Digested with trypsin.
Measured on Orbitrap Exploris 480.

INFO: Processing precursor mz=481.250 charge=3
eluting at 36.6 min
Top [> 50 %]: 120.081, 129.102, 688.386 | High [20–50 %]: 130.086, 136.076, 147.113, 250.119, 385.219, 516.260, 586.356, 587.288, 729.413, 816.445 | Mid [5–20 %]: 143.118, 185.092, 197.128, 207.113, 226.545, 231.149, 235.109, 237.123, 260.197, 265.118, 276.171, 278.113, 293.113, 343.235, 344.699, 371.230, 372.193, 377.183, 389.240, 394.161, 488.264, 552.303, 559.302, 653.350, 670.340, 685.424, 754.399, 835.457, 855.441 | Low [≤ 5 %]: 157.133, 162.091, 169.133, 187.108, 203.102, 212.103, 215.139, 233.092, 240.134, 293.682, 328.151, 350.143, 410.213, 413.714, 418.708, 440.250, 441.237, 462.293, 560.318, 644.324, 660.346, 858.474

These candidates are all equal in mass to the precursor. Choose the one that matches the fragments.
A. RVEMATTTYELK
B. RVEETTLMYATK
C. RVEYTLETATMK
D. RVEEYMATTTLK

A, i.e. RVEMATTTYELK.

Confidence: 0.99
What each peak is:
* 147.113 = y_1
* 260.197 = y_2
* 389.240 = y_3
* 552.303 = y_4
* 653.350 = y_5
* 754.399 = y_6
* 855.441 = y_7
* 385.219 = b_3
* 516.260 = b_4
* 129.102 = y_1-H2O
* 130.086 = y_1-NH3
* 371.230 = y_3-H2O
* 120.081 = b_2-NH3 2+
* 250.119 = b_4-NH3 2+
* 670.340 = b_6-H2O
* 488.264 = a_4
* 185.092 = internal TT-H2O
* 203.102 = internal TT
* 237.123 = internal TY-CO
* 265.118 = internal TY
* 293.113 = internal YE
* 394.161 = internal TYE
* 136.076 = Y immonium